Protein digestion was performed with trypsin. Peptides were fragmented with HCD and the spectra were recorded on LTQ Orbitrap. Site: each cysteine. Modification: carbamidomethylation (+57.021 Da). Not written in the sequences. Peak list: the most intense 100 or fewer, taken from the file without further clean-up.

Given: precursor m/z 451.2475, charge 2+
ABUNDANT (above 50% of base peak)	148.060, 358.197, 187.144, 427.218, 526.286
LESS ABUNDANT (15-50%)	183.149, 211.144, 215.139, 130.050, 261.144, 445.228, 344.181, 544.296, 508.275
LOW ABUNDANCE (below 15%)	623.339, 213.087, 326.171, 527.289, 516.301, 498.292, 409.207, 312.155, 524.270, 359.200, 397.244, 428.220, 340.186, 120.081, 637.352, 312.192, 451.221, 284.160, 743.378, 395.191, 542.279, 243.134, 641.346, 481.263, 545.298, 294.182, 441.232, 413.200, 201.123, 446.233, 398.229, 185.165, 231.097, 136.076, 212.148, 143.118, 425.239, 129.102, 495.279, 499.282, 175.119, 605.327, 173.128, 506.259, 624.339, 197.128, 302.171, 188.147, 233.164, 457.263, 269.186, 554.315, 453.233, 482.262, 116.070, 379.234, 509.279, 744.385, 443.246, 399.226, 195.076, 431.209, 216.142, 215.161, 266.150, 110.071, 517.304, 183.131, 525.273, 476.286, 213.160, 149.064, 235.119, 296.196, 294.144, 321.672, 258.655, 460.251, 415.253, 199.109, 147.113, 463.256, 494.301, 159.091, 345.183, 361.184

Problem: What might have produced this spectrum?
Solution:
- TLETVPLE (firm, 99%)

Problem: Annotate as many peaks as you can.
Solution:
mz,ion
130.05,y1-H2O
148.06,y1
149.06,y1 iso1
173.13,int(TV-CO)
183.15,int(PL-CO)
187.14,a2
188.15,a2 iso1
197.13,b2-H2O
201.12,int(TV)
211.14,int(PL)
212.15,int(PL) iso1
213.09,int(ET-H2O)
215.14,b2
216.14,b2 iso1
231.10,int(ET)
243.13,y2-H2O
261.14,y2
326.17,b3-H2O
340.19,y3-H2O
344.18,b3
345.18,b3 iso1
358.20,y3
359.20,y3 iso1
427.22,b4-H2O
428.22,b4-H2O iso1
443.25,int(LETV)
445.23,b4
446.23,b4 iso1
457.26,y4
516.30,a5
517.30,a5 iso1
526.29,b5-H2O
527.29,b5-H2O iso1
544.30,b5
545.30,b5 iso1
623.34,b6-H2O
624.34,b6-H2O iso1
641.35,b6

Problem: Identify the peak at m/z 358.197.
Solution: That peak, m/z 358.197, is y3: the last 3 residues (PLE), charge 1+.